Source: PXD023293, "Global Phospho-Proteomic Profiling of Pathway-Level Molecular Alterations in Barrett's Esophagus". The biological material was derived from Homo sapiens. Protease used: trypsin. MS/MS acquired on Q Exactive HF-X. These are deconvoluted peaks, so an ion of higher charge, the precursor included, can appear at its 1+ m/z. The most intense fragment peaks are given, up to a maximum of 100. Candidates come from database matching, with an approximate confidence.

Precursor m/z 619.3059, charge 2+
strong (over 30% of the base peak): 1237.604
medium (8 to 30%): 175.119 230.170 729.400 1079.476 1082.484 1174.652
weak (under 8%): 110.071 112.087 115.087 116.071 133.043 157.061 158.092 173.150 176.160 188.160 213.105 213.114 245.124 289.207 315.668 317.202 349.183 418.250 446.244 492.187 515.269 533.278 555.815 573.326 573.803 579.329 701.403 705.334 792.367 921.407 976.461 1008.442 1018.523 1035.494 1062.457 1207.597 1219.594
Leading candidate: (tmt)-SESPVC(cam)SSR
Confidence in the match: 99%
Could also be: none found
Modifications: a TMT 6/10/11-plex tag on the N-terminus and carbamidomethylation on C6
Formula: C46[13C]4H85N14[15N]O19S
Calculated monoisotopic mass: 1236.5971 Da
Error: +0.1 ppm
Explained intensity: 62%
Protein match: RNA polymerase II elongation factor ELL2 (ELL2, O00472)
Residues: 303-311
Precursor neutral mass: 1236.597 Da
Assigned peaks: y(1) (175.119); y(3) (349.183); y(6) (705.334); y(7) (792.367); y(8) (921.407); b(1) (317.202); b(2) (446.244); b(3) (533.278); b(5) (729.400); b(7) (976.461); y(1)-NH3 (158.092); y(2)-NH3 (245.124); y(4)-NH3 (492.187); b(3)-H2O (515.269); a(1) (289.207); a(2) (418.250); a(5) (701.403); prec (1237.604); immonium R-NH3 (112.087); immonium C(cam) (133.043); whole tag (230.170)